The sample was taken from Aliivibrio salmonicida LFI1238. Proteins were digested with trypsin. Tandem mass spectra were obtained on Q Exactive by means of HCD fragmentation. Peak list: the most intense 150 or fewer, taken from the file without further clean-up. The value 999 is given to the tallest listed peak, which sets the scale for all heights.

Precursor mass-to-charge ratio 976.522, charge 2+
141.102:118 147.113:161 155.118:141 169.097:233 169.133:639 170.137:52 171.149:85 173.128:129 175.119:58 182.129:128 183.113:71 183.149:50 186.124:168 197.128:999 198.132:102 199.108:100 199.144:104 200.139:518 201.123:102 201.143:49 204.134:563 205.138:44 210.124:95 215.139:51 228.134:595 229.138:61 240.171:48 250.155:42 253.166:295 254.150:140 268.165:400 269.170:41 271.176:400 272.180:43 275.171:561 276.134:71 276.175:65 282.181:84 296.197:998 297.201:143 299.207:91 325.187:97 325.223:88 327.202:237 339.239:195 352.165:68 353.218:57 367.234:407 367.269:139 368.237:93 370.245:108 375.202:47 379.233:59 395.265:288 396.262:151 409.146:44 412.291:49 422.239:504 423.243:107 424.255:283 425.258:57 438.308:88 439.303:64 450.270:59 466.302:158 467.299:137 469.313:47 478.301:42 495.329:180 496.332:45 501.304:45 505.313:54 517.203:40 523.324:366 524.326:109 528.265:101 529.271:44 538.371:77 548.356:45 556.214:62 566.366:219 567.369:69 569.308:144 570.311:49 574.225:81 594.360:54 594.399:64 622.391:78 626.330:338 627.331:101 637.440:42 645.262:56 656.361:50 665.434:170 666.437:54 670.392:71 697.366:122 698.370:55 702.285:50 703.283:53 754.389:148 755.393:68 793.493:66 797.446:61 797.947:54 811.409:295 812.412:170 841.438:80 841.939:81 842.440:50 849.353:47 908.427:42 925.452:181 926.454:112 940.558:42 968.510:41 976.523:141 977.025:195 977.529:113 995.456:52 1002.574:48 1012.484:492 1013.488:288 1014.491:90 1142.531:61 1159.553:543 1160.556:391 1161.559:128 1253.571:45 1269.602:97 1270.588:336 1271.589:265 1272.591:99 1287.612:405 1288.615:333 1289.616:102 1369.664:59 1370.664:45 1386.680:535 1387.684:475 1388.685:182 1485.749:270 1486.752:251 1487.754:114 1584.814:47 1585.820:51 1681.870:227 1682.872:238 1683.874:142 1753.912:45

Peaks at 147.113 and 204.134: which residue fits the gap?
Gap 57.021: glycine (G), residue mass 57.021.

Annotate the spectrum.
197.13 (internal PV), 296.20 (internal PVV), 169.13 (internal PV-CO), 228.13 (internal VQ), 204.13 (y2), 275.17 (y3), 1159.55 (y12), 1386.68 (y14), 200.14 (b2), 422.24 (y4), 1012.48 (y11), 1387.68 (y14 isotope), 367.23 (internal APVV), 1287.61 (y13), 268.17 (internal APV), 271.18 (b3), 1160.56 (y12 isotope), 523.32 (internal PVVVQ), 626.33 (y6), 1270.59 (y13-NH3), 1288.62 (y13 isotope), 253.17 (b3-H2O), 811.41 (y9), 1013.49 (y11 isotope), 395.27 (internal PVVV), 1485.75 (y15), 1271.59 (y13-NH3 isotope), 1486.75 (y15 isotope), 1682.87 (y17 isotope), 327.20 (internal VVQ), 169.10 (internal AP), 1681.87 (y17), 566.37 (b6), 977.03 (prec^2 isotope), 1388.69 (y14 2nd isotope), 925.45 (y10), 665.43 (b7), 812.41 (y9 isotope), 186.12 (y2-H2O), 147.11 (y1), 396.26 (internal KAPV), 754.39 (y8), 569.31 (y5), 297.20 (internal PVV isotope), 1683.87 (y17 2nd isotope), 976.52 (prec^2), 254.15 (b3-NH3), 467.30 (b5), 182.13 (b2-H2O), 1161.56 (y12 2nd isotope), 697.37 (y7), 141.10 (internal AP-CO), 1487.75 (y15 2nd isotope), 977.53 (prec^2 2nd isotope), 926.45 (y10 isotope), 524.33 (internal PVVVQ isotope), 423.24 (y4 isotope), 199.14 (internal VV), 1289.62 (y13 2nd isotope), 198.13 (internal PV isotope), 627.33 (y6 isotope), 1272.59 (y13-NH3 2nd isotope), 1269.60 (y13-H2O), 368.24 (internal APVV isotope), 1014.49 (y11 2nd isotope), 171.15 (internal VV-CO), 841.94 (y17^2 isotope), 841.44 (y17^2), 538.37 (a6), 276.13 (internal QF), 670.39 (internal PVVVQF), 183.11 (b2-NH3), 567.37 (b6 isotope), 352.17 (internal GFF), 755.39 (y8 isotope), 793.49 (b8), 276.18 (y3 isotope), 439.30 (a5), 1142.53 (y12-NH3), 229.14 (internal VQ isotope), 1369.66 (y14-NH3), 450.27 (b5-NH3), 698.37 (y7 isotope), 666.44 (b7 isotope), 170.14 (internal PV-CO isotope), 995.46 (y11-NH3), 1585.82 (y16 isotope), 842.44 (y17^2 2nd isotope), 570.31 (y5 isotope), 201.14 (b2 isotope), 1584.81 (y16), 375.20 (internal VQF), 548.36 (b6-H2O), 1370.66 (y14-NH3 isotope), 205.14 (y2 isotope), 272.18 (b3 isotope), 637.44 (a7), 908.43 (y10-NH3), 940.56 (b9), 269.17 (internal APV isotope)

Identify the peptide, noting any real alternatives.
AKAPVVVQFSNGGAGFFAGK
Certainty: 99%

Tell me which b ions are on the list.
b2, b3, b5, b6, b7, b8 and b9.

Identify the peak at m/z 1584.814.
Peak m/z 1584.814 -> y16: the last 16 residues (VVVQFSNGGAGFFAGK), charge 1+.